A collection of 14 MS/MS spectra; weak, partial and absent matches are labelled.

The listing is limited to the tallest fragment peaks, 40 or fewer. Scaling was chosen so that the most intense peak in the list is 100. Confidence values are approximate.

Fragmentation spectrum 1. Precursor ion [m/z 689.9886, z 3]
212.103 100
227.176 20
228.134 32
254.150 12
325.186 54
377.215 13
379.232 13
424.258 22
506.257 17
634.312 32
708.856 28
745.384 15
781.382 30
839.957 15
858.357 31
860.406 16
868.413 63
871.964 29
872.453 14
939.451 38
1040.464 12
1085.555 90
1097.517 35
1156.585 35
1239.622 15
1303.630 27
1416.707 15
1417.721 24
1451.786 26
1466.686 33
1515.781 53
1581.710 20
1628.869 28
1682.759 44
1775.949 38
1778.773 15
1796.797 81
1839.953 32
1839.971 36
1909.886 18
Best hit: ASLNTDSFISAASFQETTR with a sodium ion in place of a proton (+21.982 Da); the site is not settled, probability 0.90
Peak annotations:
254.150 → b3-H2O
377.215 → y3
506.257 → y4
634.312 → y5
781.382 → y6
858.357 → b8
868.413 → y7
939.451 → y8
1040.464 → b10-H2O
1097.517 → y10
1581.710 → y14
1682.759 → y15
1796.797 → y16
1909.886 → y17

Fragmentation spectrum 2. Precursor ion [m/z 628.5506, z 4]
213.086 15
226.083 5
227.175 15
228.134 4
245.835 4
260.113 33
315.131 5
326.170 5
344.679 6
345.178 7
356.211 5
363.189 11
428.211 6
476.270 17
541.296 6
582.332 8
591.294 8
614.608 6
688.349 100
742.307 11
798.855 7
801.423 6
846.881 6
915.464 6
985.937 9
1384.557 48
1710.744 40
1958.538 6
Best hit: IIENAPYDSVEDVLNIPDLSEK with a calcium ion in place of two protons (+37.947 Da); the site is not settled, probability 0.40
Peak annotations:
213.086 → int PD
227.175 → b2
228.134 → int LN
315.131 → int ENA
326.170 → int IPD
344.679 → y6 2+
345.178 → y3-H2O
363.189 → y3
428.211 → int IENA
476.270 → y4
541.296 → b5
591.294 → y5
688.349 → y6
801.423 → b7
846.881 → y15-H2O 2+
915.464 → y8
985.937 → y17 2+
1384.557 → b12
1710.744 → b15

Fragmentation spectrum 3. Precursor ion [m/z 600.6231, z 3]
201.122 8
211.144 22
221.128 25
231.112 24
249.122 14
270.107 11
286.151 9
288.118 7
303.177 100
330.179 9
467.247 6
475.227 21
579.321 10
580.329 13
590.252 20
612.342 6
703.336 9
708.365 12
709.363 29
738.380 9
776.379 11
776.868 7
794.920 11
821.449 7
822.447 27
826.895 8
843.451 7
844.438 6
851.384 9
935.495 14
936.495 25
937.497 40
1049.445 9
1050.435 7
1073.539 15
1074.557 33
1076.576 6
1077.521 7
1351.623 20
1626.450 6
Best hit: FTVTPPADVFIDGDQR + a sodium ion in place of a proton (+21.982 Da) (site open), probability 0.90
Peak annotations:
201.122 → int TV
221.128 → a2
231.112 → b2-H2O
249.122 → b2
286.151 → y2-NH3
303.177 → y2
330.179 → b3-H2O
475.227 → y4
590.252 → y5
703.336 → y6
776.379 → y14 2+
826.895 → y15 2+
851.384 → b8
1351.623 → y12

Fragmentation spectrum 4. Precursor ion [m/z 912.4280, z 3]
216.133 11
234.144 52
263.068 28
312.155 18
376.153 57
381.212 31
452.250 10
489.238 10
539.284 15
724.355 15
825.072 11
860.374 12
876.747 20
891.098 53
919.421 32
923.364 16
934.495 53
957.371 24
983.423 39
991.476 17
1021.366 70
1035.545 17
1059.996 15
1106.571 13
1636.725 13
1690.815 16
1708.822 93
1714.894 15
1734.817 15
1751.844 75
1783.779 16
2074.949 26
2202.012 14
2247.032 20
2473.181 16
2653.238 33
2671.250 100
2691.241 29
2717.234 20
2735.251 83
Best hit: M(+15.99)DIIQHGGDPQVGNLATPINASAFSK plus a calcium ion in place of two protons (+37.947 Da), site not determined, probability 0.90
Peak annotations:
216.133 → y2-H2O
234.144 → y2
263.068 → b2
312.155 → b3-CH4SO
376.153 → b3
381.212 → y3
452.250 → y4
489.238 → b4
539.284 → y5
724.355 → y7
825.072 → y24 3+
891.098 → p-CH4SO 3+
934.495 → y9
957.371 → b9-CH4SO
991.476 → y20 2+
1021.366 → b9
1035.545 → y10
1059.996 → y21 2+
1106.571 → y11
1636.725 → b16-CH4SO
1714.894 → y17
1783.779 → b17-H2O
2247.032 → y22
2473.181 → y24
2735.251 → p

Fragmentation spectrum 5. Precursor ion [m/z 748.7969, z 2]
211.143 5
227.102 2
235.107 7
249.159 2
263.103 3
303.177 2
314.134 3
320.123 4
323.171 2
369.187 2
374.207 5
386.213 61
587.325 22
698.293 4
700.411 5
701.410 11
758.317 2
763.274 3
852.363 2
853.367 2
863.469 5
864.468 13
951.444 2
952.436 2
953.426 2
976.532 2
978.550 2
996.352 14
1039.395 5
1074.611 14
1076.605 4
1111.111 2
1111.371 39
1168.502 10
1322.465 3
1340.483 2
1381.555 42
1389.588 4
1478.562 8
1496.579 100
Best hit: none found

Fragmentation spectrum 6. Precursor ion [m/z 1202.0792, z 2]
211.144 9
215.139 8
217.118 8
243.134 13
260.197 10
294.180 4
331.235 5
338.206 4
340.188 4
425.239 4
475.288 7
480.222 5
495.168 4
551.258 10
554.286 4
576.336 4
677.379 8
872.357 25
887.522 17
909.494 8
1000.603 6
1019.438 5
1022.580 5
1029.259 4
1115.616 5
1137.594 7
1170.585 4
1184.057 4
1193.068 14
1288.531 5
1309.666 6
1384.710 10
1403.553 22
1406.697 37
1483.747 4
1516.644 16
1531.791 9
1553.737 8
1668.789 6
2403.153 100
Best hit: ELLSEYDFPGDDIPITTGSALK plus a sodium ion in place of a proton (+21.982 Da), site not determined, probability 0.90
Peak annotations:
211.144 → int IP
215.139 → a2
243.134 → b2
260.197 → y2
331.235 → y3
338.206 → b3-H2O
425.239 → b4-H2O
475.288 → y5
554.286 → b5-H2O
576.336 → y6
677.379 → y7
872.357 → b7
887.522 → y9
1000.603 → y10
1019.438 → b8
1115.616 → y11
1193.068 → p-H2O 2+
1288.531 → b11
1384.710 → y14
1403.553 → b12
1516.644 → b13
1531.791 → y15
1668.789 → y16
2403.153 → p

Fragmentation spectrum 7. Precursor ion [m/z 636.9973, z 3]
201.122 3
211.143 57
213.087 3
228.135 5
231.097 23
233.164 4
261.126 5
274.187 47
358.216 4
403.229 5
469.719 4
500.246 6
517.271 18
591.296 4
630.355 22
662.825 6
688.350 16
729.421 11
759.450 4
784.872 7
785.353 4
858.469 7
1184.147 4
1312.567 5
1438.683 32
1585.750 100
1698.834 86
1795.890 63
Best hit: LPLFNASSAQEVLNEVR with a sodium ion in place of a proton (+21.982 Da); the site is not settled, probability 0.90
Peak annotations:
211.143 → b2
228.135 → int LN
274.187 → y2
403.229 → y3
500.246 → y4-NH3
517.271 → y4
630.355 → y5
662.825 → y12 2+
729.421 → y6
784.872 → y14-NH3 2+
1438.683 → y13
1585.750 → y14
1698.834 → y15
1795.890 → y16

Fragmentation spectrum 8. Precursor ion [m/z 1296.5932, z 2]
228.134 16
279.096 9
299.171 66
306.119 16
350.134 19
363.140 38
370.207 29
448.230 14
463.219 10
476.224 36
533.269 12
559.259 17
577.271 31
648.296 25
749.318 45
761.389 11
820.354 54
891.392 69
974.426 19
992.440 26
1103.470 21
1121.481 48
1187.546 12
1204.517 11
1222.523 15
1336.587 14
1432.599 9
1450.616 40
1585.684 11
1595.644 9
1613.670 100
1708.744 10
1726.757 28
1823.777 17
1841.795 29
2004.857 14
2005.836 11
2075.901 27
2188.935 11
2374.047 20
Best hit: AN(-17.03)HGLTGDAATETNNYIDYAINALS, probability 0.70
Peak annotations:
228.134 → int IN
279.096 → int DY
299.171 → int AIN
306.119 → b3
350.134 → int DYA
363.140 → b4
370.207 → int AINA
448.230 → a5
463.219 → int IDYA
476.224 → b5
559.259 → b6-H2O
577.271 → b6
749.318 → b8
820.354 → b9
891.392 → b10
974.426 → b11-H2O
992.440 → b11
1103.470 → b12-H2O
1121.481 → b12
1204.517 → b13-H2O
1222.523 → b13
1336.587 → b14
1432.599 → b15-H2O
1450.616 → b15
1585.684 → a16
1613.670 → b16
1708.744 → b17-H2O
1726.757 → b17
1823.777 → b18-H2O
1841.795 → b18
2004.857 → b19
2075.901 → b20
2374.047 → b23

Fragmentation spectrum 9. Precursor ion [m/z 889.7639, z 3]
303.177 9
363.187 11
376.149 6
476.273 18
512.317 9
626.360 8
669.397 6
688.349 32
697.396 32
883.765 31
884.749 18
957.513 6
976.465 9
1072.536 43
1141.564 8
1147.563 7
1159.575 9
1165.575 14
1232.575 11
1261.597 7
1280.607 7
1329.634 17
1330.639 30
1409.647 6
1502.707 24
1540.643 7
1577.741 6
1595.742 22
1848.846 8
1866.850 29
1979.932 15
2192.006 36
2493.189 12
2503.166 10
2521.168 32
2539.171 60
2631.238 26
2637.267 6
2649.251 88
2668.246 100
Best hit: RIIENAPYDSVEDVLNIPDLSEK + a calcium ion in place of two protons (+37.947 Da) (site open), probability 0.90
Peak annotations:
363.187 → y3
376.149 → int PYD
476.273 → y4
512.317 → b4
626.360 → b5
688.349 → y6
697.396 → b6
883.765 → p-H2O 3+
957.513 → b8
1072.536 → b9
1141.564 → b10-H2O
1159.575 → b10
1280.607 → y11
1409.647 → y12
1540.643 → b13
1577.741 → y14-H2O
1595.742 → y14
1848.846 → b16-H2O
1866.850 → b16
1979.932 → b17
2192.006 → b19
2493.189 → a22
2503.166 → b22-H2O
2521.168 → b22

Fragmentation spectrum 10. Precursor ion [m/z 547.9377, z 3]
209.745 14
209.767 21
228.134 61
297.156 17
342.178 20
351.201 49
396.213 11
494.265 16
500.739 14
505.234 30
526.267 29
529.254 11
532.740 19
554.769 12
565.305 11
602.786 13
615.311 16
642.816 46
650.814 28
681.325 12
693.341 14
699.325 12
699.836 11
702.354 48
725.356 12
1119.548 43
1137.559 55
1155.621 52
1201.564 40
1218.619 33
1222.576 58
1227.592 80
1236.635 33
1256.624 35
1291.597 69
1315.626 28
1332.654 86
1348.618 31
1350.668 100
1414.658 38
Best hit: unassigned

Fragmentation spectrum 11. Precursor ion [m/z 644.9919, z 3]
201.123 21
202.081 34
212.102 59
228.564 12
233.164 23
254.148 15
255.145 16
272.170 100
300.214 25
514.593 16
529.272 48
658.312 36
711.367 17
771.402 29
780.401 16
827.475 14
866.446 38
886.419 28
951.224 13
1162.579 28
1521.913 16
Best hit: SNPNVTLSLVDLEGAEPR with a sodium ion in place of a proton (+21.982 Da) (unlocalised), probability 0.40
Peak annotations:
201.123 → int VT
202.081 → b2
212.102 → int NP
255.145 → y2-NH3
272.170 → y2
529.272 → y5
658.312 → y6
711.367 → y13 2+
771.402 → y7
866.446 → y16 2+
1162.579 → b11

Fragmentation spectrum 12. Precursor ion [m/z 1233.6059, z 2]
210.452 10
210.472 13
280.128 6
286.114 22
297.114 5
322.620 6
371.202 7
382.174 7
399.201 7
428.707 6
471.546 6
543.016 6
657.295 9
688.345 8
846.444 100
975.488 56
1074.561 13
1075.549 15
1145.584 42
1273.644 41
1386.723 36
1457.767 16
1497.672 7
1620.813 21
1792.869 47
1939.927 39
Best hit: GNNIQFGDYALQAVEPSW(+15.99)ITAR, probability 0.65; else GNNIQFGDYALQAVEP(+15.99)SWITAR, probability 0.10
Peak annotations, assuming the first:
286.114 → b3
371.202 → a4
382.174 → b4-NH3
399.201 → b4
657.295 → b6-NH3
846.444 → y7
975.488 → y8
1074.561 → y9
1145.584 → y10
1273.644 → y11
1386.723 → y12
1457.767 → y13
1620.813 → y14
1792.869 → y16
1939.927 → y17

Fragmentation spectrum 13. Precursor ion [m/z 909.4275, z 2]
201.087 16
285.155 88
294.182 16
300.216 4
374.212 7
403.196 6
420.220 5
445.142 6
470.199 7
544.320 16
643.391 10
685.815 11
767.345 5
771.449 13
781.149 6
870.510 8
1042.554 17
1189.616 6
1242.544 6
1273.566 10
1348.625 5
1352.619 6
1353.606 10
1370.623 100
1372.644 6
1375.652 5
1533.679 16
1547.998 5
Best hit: GQVYPTGELSNNNQFK, carrying a sodium ion in place of a proton (+21.982 Da) at an undetermined site, probability 0.40
Peak annotations:
285.155 → b3
294.182 → y2
685.815 → y12 2+
767.345 → y13 2+
1273.566 → y11
1352.619 → y12-H2O
1353.606 → y12-NH3
1370.623 → y12
1533.679 → y13

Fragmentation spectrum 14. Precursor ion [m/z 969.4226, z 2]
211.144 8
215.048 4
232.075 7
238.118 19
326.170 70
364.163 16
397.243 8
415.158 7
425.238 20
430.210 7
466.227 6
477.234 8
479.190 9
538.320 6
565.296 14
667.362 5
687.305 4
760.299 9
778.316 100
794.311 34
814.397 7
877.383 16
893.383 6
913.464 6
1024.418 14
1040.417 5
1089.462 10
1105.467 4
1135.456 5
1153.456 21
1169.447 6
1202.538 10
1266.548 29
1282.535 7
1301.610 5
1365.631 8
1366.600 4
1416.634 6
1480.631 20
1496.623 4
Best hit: AC(+57.02)P(+15.99)LDVLEMVPW(+31.99)DGC(+57.02)K, probability 0.90
Chemical formula: C82H128N20O28S3
Share of listed intensity explained: 30%
Bonds covered: 10 of 15
Peak annotations:
232.075 → b2
364.163 → y3
479.190 → y4
794.311 → y6
893.383 → y7
1024.418 → y8
1135.456 → y9-H2O
1153.456 → y9
1266.548 → y10
1365.631 → y11
1480.631 → y12

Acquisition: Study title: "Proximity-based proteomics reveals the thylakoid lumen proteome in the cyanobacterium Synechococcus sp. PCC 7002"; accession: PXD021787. The study's record names Synechococcus sp. and Picosynechococcus sp. PCC 7002. Proteins were digested with trypsin. Measurements were performed with Q Exactive HF-X as the instrument. Fragment m/z values are singly charged equivalents where a charge could be assigned, and as recorded otherwise.